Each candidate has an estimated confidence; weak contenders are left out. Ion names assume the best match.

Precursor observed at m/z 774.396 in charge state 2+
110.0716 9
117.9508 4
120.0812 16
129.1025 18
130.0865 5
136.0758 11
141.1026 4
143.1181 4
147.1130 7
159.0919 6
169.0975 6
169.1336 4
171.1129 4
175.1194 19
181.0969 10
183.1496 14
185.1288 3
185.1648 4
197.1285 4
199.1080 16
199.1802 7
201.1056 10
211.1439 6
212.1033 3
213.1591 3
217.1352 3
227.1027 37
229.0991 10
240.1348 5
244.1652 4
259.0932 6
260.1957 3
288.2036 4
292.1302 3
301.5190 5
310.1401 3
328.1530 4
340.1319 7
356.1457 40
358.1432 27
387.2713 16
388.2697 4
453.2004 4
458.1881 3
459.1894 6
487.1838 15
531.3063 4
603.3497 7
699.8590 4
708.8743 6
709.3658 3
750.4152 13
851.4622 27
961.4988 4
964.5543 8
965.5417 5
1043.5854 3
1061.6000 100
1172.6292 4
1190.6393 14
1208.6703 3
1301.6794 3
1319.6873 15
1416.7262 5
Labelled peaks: 175.12 [y1] | 387.27 [y3] | 603.35 [y5] | 750.42 [y6] | 851.46 [y7] | 964.55 [y8] | 1061.60 [y9] | 531.31 [y9^2] | 1190.64 [y10] | 1319.69 [y11] | 1416.73 [y12] | 708.87 [y12^2] | 229.10 [b2] | 358.14 [b3] | 487.18 [b4] | 1043.59 [y9-H2O] | 1172.63 [y10-H2O] | 1301.68 [y11-H2O] | 699.86 [y12-H2O^2] | 340.13 [b3-H2O] | 201.11 [a2] | 459.19 [a4] | 183.15 [PI-CO internal] | 185.16 [LV-CO internal] | 199.11 [PE-CO internal] | 211.14 [PI internal] | 213.16 [LV internal] | 227.10 [PE internal] | 259.09 [EE internal] | 356.15 [PEE internal] | 453.20 [PEEP internal] | 120.08 [F immonium]
Likeliest peptide: MPEEPITFTDLVR, 0.99
Molecular formula: C69H110N16O22S
Monoisotopic mass: 1546.7701 Da
Bond coverage: 10 of 12
From protein: Glutamate--tRNA ligase (gltX, A0ABY6IC94)
Position in protein: 161-173
Residues the ladder does not order: T9-D10, L11-V12

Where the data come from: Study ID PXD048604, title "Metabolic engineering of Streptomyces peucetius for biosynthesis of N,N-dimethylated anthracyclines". Source organism: Streptomyces peucetius subsp. caesius. The protease used was trypsin. Fragmentation: HCD; instrument: Q Exactive HF.